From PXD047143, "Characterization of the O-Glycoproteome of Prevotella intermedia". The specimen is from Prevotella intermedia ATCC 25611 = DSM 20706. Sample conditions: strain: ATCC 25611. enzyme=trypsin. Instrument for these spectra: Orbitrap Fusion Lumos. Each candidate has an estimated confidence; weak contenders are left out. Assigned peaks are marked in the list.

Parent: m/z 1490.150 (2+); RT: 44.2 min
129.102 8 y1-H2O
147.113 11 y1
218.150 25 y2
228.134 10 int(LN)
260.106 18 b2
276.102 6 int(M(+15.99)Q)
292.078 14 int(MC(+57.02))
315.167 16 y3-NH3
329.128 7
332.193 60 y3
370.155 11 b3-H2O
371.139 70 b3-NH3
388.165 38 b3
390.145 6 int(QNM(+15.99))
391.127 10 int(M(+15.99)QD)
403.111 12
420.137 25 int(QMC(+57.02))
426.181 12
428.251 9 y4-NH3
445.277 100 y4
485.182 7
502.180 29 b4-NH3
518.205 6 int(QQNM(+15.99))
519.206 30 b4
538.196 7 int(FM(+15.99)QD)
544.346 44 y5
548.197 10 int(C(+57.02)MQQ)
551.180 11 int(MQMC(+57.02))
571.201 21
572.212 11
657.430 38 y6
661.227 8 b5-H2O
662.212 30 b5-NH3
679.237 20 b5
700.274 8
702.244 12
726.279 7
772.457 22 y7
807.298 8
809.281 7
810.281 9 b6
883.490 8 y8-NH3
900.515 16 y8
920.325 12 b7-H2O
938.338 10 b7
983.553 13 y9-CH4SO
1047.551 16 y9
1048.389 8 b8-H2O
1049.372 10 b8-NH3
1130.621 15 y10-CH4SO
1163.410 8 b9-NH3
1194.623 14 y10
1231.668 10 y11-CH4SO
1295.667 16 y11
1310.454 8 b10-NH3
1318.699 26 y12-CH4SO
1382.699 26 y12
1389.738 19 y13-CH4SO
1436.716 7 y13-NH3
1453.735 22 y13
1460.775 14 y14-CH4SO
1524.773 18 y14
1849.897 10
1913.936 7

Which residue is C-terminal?
K, that is, lysine.

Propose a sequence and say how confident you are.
{"QMQMC(+57.02)MQQNM(+15.99)QAASTFM(+15.99)QDLVLNAK": "confident"}